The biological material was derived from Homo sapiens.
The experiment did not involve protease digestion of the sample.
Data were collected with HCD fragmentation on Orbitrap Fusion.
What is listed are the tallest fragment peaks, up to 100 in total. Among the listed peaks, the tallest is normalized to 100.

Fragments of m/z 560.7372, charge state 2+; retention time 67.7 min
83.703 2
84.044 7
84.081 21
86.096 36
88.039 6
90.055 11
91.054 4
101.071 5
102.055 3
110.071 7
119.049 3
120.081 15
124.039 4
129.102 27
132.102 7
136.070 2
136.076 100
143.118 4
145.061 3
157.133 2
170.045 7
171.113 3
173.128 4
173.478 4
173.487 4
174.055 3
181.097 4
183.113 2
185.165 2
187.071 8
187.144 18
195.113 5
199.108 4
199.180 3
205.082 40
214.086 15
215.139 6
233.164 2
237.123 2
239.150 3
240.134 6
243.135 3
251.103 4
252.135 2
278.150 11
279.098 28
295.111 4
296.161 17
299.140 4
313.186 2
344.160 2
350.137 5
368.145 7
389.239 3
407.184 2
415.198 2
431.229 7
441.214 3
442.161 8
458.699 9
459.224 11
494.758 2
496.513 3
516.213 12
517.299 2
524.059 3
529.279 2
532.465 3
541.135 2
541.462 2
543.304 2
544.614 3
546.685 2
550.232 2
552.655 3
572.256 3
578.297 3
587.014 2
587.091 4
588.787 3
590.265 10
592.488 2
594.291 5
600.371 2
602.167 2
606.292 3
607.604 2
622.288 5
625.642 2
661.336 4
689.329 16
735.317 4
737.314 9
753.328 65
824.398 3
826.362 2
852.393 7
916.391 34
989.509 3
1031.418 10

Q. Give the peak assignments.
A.
- 88.039: immonium D
- 90.055: y1
- 120.081: immonium F
- 136.076: immonium Y
- 187.071: y2-H2O
- 205.082: y2
- 278.150: int PPT-H2O
- 295.111: b2
- 296.161: int PPT
- 350.137: y3-H2O
- 368.145: y3
- 442.161: int YYD
- 459.224: int PPTY
- 572.256: b5-H2O
- 590.265: b5
- 622.288: int PPTYY
- 689.329: b6-CH4SO
- 735.317: b6-H2O
- 737.314: int PPTYYD
- 753.328: b6
- 826.362: y7
- 852.393: b7-CH4SO
- 916.391: b7
- 1031.418: b8

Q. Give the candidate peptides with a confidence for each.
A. FM[Oxidation]PPTYYDA (secure)

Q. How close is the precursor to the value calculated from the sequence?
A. The calculated m/z equals 560.7364; accordingly, the error equals +1.4 ppm.

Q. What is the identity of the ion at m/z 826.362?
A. The ion at m/z 826.362 is y7, corresponding to the last 7 residues (PPTYYDA), charge 1+.

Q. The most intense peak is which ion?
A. The annotation at m/z 136.076 is immonium Y, which stands for the immonium ion of tyrosine.